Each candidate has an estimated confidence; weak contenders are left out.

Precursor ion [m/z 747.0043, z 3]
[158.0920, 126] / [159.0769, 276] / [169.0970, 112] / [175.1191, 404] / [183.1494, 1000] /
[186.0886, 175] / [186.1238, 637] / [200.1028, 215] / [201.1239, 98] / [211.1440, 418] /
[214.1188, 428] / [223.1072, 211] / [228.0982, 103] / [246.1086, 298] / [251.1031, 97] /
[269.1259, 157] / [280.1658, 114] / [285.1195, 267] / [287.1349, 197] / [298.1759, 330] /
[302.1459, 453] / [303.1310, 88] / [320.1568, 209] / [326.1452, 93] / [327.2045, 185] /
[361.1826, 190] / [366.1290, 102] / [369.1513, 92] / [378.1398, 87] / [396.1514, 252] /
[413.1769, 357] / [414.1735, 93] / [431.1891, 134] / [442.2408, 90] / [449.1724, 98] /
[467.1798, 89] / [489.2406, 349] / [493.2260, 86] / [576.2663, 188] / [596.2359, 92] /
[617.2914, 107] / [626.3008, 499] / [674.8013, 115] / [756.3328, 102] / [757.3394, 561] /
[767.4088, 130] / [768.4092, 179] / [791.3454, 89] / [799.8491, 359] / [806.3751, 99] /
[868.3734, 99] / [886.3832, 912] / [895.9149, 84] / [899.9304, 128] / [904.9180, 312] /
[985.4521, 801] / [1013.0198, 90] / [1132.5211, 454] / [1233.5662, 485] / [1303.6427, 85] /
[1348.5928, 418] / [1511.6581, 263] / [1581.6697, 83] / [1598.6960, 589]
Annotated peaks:
- 158.09: y1-NH3
- 159.08: internal-GT
- 175.12: y1
- 183.15: internal-PI-CO
- 186.09: internal-GQ
- 200.10: internal-QA
- 201.12: internal-IS
- 211.14: internal-PI
- 223.11: internal-SY-CO
- 228.10: b3-H2O
- 246.11: b3
- 251.10: internal-SY
- 269.13: internal-TGQ-H2O
- 280.17: internal-PIS-H2O
- 285.12: b4-H2O
- 287.13: internal-TGQ
- 298.18: internal-PIS
- 303.13: b4
- 361.18: y3
- 366.13: internal-SYD
- 413.18: b5-H2O
- 431.19: b5
- 467.18: internal-SYDT
- 489.24: y4
- 493.23: y8(2+)
- 576.27: internal-PISYD
- 617.29: y10(2+)
- 626.30: y5
- 674.80: y11(2+)
- 756.33: y12(2+)
- 757.34: y6
- 799.85: y13(2+)
- 868.37: y7-H2O
- 886.38: y7
- 895.91: y15-H2O(2+)
- 904.92: y15(2+)
- 985.45: y8
- 1132.52: y9
- 1233.57: y10
- 1348.59: y11
- 1511.66: y12
- 1581.67: y13-NH3
- 1598.70: y13
Best match: SGTGQPISYDTFVEMHQADR (near certain, 99%)
Modified residues: none | Molecular formula: C95H143N27O34S | Calculated mass: 2238.0011 Da | Mass error: -4.5 ppm | Matched intensity: 77% | Protein: Tyrosinase copper-binding domain-containing protein (M513_03173, A0A085N949) | Protein's organism: Trichuris suis

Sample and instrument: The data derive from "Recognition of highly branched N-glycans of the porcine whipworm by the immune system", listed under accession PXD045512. The analysed material came from Trichuris suis. SDS-PAGE band excised, reduced, alkylated, in-gel trypsin digestion; nano-LC on Acclaim PepMap C18 (25 cm) with acetonitrile/formic acid gradient; Q Exactive HF Orbitrap, positive mode, top-10 HCD data-dependent acquisition. The protease used was trypsin.